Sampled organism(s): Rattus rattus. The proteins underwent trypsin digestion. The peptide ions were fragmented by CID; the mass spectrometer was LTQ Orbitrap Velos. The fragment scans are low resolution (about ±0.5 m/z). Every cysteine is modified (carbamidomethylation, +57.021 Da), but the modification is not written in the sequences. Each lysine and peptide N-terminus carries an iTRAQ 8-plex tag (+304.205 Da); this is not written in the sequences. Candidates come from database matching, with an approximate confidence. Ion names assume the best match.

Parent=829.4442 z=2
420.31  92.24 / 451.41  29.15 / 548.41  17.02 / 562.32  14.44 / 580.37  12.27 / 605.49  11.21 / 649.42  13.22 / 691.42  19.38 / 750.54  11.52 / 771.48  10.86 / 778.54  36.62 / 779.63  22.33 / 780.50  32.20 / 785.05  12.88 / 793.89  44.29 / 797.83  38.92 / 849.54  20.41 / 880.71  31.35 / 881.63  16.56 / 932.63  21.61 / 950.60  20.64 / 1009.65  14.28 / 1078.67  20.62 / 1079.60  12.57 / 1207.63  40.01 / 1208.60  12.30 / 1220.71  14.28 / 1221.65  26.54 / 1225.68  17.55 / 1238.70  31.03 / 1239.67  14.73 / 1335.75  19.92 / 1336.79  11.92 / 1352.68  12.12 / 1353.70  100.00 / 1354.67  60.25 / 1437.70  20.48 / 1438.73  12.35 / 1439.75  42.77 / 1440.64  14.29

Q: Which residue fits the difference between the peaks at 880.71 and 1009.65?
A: The spacing comes out at 128.94. That corresponds to glutamate (E), residue mass 129.04.

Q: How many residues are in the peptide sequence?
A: Peptide length = 9 residues.

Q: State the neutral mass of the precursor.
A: The m/z less the proton mass (1.00728), all multiplied by 2, is 1656.874 Da.

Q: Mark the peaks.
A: 420.31 (b1), 1207.63 (b8), 778.54 (b4), 880.71 (y5), 1238.70 (y8), 451.41 (y1), 1221.65 (y8-NH3), 779.63 (b4 isotope), 932.63 (b6-H2O), 950.60 (b6), 1078.67 (b7), 849.54 (b5), 691.42 (y3-NH3), 548.41 (b2), 881.63 (y5 isotope), 1239.67 (y8 isotope), 1009.65 (y6), 1220.71 (y8-H2O), 649.42 (b3), 1079.60 (b7 isotope), 1208.60 (b8 isotope), 580.37 (y2), 750.54 (a4)

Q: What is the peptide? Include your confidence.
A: DQTEATQEK
How sure: 0.99
Not ruled out: none found

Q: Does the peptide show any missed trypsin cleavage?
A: Count: 0.

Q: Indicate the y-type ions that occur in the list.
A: y1, y2, y5, y6 and y8.